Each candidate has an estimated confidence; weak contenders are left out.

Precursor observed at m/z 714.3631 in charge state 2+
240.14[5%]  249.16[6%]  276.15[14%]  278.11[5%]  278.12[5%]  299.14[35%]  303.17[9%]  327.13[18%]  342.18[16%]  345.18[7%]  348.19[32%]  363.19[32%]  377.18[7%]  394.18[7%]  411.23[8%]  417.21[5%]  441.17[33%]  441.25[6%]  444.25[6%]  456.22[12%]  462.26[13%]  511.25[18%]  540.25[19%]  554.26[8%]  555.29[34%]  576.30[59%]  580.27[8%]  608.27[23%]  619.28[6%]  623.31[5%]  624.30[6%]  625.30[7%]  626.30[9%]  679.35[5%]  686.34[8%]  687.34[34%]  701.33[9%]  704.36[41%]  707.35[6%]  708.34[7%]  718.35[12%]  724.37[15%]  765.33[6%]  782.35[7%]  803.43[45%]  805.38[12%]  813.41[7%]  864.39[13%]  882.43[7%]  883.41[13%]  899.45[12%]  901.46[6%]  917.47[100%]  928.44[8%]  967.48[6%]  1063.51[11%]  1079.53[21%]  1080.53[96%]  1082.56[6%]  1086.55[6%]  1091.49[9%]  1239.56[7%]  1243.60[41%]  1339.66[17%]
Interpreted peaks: 276.15 = y2 | 278.12 = int(YN) | 299.14 = int(YY-CO) | 327.13 = int(YY) | 342.18 = int(NVQ) | 345.18 = y3-H2O | 348.19 = b3 | 363.19 = y3 | 441.17 = int(YYN) | 441.25 = int(VQNV) | 444.25 = y4-H2O | 456.22 = int(NVQN) | 462.26 = y4 | 511.25 = b4 | 540.25 = int(YYNV) | 554.26 = int(LYYN) | 576.30 = y5 | 608.27 = b5-NH3 | 625.30 = b5 | 686.34 = y6-H2O | 687.34 = y6-NH3 | 704.36 = y6 | 707.35 = b6-NH3 | 724.37 = b6 | 803.43 = y7 | 899.45 = y8-H2O | 917.47 = y8 | 1063.51 = y9-NH3 | 1080.53 = y9 | 1243.60 = y10 | 1339.66 = y11-NH3
Call: ALYYNVQNVSKE (99%)
Theoretical neutral mass: 1426.7092 Da | Precursor error: +1.7 ppm | Matched intensity: 73% | Backbone bonds with an ion: 9 of 11 | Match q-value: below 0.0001 | Protein match: Protein mss51 (mss51, Q9UTB4) | Residues the ladder does not order: A1-L2, K11-E12

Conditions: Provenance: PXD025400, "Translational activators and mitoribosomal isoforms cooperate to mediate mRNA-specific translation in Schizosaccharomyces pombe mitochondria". The sample was sourced from Schizosaccharomyces pombe 927. Recorded for this sample: material: mitochondria; extract: anti-cMyc immunoprecipitate. Enzyme: trypsin. The instrument in this experiment was timsTOF Pro.